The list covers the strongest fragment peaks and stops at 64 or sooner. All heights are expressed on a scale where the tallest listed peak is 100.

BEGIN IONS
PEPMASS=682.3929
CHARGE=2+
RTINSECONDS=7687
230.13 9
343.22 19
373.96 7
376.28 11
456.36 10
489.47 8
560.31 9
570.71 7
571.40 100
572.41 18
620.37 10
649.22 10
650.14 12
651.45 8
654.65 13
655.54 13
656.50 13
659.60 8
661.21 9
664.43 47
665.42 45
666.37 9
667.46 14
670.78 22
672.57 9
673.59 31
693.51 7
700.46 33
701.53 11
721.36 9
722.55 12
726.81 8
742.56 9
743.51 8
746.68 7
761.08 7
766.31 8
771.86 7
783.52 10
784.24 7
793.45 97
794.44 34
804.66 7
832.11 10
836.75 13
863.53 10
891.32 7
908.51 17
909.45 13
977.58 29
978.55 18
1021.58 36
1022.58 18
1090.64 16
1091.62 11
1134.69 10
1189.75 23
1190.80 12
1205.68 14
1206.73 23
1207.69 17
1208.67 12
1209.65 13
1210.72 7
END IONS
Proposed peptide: (+229.16)-LLDEYNLVR (secure, 99%)
Theoretical neutral mass: 1362.7710 Da; Precursor mass error: +0.2 ppm; Intensity explained: 55%; Cleavages seen: 8 of 8; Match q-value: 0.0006; Protein: Neurogenic locus notch homolog protein 1 (NOTCH1, P46531); Species: Homo sapiens; Measured neutral mass: 1362.771 Da; Order taken from the database: none
Assignments: 571.40 [b_3], 793.45 [y_6], 664.43 [y_5], 1021.58 [y_8], 794.44 [y_6+i], 700.46 [b_4], 673.59 [p-H2O(2+)], 977.58 [b_6], 1189.75 [b_8], 343.22 [b_1], 572.41 [b_3+i], 1022.58 [y_8+i], 978.55 [b_6+i], 908.51 [y_7], 1090.64 [b_7], 1190.80 [b_8+i], 701.53 [b_4+i], 1091.62 [b_7+i], 456.36 [b_2], 863.53 [b_5], 891.32 [y_7-NH3]

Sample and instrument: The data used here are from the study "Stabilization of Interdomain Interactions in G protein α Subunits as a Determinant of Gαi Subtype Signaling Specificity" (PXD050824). The sample originates from Homo sapiens. The peptides come from proteins digested with trypsin. Spectra were acquired by CID fragmentation; the instrument was Orbitrap Fusion. Fragment masses are of low resolution, good to about 0.5 m/z.